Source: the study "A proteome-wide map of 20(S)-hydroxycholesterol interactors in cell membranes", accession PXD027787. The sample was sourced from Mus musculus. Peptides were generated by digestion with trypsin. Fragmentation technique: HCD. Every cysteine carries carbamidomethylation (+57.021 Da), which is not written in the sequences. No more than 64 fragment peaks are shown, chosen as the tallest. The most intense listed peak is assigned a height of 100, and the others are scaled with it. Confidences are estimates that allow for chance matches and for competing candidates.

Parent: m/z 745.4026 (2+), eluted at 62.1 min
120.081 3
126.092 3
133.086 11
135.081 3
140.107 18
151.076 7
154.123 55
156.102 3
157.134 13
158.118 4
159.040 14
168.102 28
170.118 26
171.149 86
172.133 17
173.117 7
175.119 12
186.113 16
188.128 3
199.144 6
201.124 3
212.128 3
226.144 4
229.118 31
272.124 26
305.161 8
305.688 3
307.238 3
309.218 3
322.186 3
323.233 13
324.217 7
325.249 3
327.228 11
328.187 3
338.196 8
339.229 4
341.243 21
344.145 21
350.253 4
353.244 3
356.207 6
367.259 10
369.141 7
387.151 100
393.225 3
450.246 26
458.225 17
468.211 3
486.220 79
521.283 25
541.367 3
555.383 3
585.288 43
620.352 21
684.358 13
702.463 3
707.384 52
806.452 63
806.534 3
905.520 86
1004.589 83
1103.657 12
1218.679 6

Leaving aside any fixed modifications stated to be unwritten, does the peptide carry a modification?
Yes, namely carbamylation on the N-terminus.

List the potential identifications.
  (+43.01)-DLDVVVVSVAGAFR [0.90]

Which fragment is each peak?
ion	m/z
y1	175.119
y2	322.186
y3	393.225
y4	450.246
y5	521.283
y6	620.352
y7	707.384
y8	806.452
y9	905.520
y10	1004.589
y11	1103.657
y12	1218.679
b1	159.040
b2	272.124
b3	387.151
b4	486.220
b5	585.288
b6	684.358
y2-NH3	305.161
b3-H2O	369.141
b4-H2O	468.211
a4	458.225
int(VV-CO)	171.149
int(VV)	199.144
int(LD-CO)	201.124
int(LD)	229.118
int(LDV)	328.187
Imm-F	120.081

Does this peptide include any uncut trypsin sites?
None.

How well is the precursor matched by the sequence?
Error in ppm: -2.0 (calculated m/z 745.4041).

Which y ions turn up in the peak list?
y1, y2, y3, y4, y5, y6, y7, y8, y9, y10, y11 and y12.